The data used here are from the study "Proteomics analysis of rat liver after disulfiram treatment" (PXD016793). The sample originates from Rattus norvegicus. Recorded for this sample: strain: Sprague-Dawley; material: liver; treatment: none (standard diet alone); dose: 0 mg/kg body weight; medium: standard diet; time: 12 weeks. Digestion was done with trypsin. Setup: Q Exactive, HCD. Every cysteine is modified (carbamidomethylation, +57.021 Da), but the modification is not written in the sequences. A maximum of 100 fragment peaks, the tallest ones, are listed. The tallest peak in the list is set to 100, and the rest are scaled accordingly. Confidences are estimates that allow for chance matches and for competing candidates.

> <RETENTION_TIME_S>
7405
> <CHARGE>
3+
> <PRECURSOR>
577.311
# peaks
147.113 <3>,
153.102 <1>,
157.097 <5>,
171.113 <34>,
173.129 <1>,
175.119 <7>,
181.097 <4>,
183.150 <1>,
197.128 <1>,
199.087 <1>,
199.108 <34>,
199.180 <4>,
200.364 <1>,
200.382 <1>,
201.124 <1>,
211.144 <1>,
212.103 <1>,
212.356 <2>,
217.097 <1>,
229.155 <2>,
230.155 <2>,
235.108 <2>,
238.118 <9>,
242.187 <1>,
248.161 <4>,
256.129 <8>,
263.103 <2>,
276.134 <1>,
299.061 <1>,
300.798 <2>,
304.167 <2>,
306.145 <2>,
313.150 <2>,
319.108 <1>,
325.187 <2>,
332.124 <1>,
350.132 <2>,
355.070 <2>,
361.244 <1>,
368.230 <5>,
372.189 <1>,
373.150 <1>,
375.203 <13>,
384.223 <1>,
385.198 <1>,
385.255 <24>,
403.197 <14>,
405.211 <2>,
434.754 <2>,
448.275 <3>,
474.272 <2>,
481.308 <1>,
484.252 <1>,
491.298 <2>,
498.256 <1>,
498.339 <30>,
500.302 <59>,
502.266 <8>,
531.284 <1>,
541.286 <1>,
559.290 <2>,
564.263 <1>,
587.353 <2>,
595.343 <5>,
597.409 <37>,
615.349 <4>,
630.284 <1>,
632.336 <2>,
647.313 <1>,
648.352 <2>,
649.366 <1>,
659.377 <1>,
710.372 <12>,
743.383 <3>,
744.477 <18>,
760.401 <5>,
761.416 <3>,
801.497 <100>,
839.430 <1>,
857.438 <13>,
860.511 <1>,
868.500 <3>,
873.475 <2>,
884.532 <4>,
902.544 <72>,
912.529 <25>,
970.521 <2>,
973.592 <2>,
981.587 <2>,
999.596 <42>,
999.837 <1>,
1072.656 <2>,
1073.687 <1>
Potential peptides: {"IKENFQIFDFSLTK": 0.90}
Calculated mass: 1728.9087 Da
Intensity explained: 10%
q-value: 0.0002
From protein: Aldo-keto reductase family 1 member D1 (Akr1d1, P31210)
Location: 280-293
Measured neutral mass: 1728.911 Da
Order not shown by the fragments: I1-K2, E3-F5
Ions assigned: y1 = 147.113; b2 = 242.187; y2 = 248.161; y3 = 361.244; b6-17^2 = 372.189; y4 = 448.275; b8-17^2 = 502.266; y9-17^2 = 541.286; b9-18^2 = 559.290; y5 = 595.343; b5 = 632.336; y6 = 710.372; b6 = 760.401; y7-18 = 839.430; y7 = 857.438; b7 = 873.475; y8 = 970.521